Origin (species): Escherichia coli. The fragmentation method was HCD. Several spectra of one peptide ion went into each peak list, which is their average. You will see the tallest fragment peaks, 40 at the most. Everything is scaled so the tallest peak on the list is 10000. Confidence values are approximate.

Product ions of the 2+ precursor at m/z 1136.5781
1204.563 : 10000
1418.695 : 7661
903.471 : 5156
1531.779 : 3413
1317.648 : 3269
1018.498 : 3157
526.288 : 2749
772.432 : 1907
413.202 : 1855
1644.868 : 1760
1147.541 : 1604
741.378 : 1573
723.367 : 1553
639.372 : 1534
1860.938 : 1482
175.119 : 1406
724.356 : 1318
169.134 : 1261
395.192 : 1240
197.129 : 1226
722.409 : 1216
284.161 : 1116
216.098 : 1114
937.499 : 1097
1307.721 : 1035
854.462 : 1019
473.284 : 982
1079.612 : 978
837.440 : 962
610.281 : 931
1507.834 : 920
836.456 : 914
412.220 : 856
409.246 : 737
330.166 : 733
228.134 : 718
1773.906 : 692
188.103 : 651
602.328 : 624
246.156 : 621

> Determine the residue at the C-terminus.
R, arginine.

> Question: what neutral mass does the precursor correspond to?
2271.142 Da, calculated as (m/z − 1.00728) × 2.

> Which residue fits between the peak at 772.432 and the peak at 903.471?
The gap amounts to 131.039; the matching residue is methionine (M) at residue mass 131.040.

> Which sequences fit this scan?
NTPVSELITLGEN(+0.98)MGLENLAR
Estimated confidence: firm, 99%

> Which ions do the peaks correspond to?
mz,ion
169.134,internal PV-CO
175.119,y1
188.103,a2
197.129,internal PV
216.098,b2
228.134,internal NL
246.156,y2
284.161,internal PVS
330.166,internal SEL
395.192,b4-NH3
412.220,b4
413.202,internal PVSE
473.284,y4
526.288,internal PVSEL
602.328,y5
610.281,b6-H2O
639.372,internal PVSELI
723.367,b7-H2O
724.356,b7-NH3
741.378,b7
772.432,y7
836.456,b8-H2O
837.440,b8-NH3
854.462,b8
903.471,y8
937.499,b9-H2O
1018.498,y9
1147.541,y10
1204.563,y11
1317.648,y12
1418.695,y13
1531.779,y14
1644.868,y15
1773.906,y16
1860.938,y17